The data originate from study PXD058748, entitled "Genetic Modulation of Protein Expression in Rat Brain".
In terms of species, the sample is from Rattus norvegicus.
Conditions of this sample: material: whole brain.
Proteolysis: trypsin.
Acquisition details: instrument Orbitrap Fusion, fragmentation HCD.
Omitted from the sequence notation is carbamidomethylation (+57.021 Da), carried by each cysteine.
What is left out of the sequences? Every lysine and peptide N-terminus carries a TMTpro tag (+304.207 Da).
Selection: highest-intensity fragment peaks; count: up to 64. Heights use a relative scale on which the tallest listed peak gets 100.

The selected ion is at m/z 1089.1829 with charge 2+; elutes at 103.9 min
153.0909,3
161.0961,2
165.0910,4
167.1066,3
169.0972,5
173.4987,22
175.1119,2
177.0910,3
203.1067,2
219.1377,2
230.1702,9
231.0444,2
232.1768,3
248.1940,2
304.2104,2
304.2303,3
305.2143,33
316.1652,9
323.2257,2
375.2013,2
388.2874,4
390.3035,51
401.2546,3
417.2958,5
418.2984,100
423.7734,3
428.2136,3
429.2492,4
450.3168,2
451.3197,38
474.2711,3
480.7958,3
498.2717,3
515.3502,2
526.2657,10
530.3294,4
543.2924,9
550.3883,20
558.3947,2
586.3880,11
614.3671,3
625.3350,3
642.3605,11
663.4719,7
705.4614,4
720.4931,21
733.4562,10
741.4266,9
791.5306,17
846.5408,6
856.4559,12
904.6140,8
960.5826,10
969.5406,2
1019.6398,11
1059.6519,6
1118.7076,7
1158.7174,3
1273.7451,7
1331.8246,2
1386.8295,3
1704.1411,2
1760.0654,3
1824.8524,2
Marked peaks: 451.32 y1, 550.39 y2, 663.47 y3, 720.49 y4, 791.53 y5, 904.61 y6, 1019.64 y7, 1118.71 y8, 1331.82 y10, 1760.07 y14, 418.30 b1, 515.35 b2, 586.39 b3, 733.46 b4, 846.54 b5, 960.58 b6, 1059.65 b7, 1158.72 b8, 1273.75 b9, 1386.83 b10, 390.30 a1, 558.39 a3, 705.46 a4, 169.10 internal PA, 316.17 internal PAF, 375.20 internal FLN, 428.21 internal NVVD, 429.25 internal PAFL, 474.27 internal FLNV, 543.29 internal PAFLN, 642.36 internal PAFLNV, 305.21 intact tag
Shortlist:
1. IPAFLNVVDIAGLVK: 0.99
Molecular formula: C91[13C]14H175N19[15N]4O25
Monoisotopic mass: 2176.3481 Da
Mass error: +1.5 ppm
Matched intensity: 76%
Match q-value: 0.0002
Protein match: Obg-like ATPase 1 (Ola1, A0JPJ7)
Protein's organism: Rattus norvegicus
Precursor neutral mass: 2176.351 Da
Residues the ladder does not order: none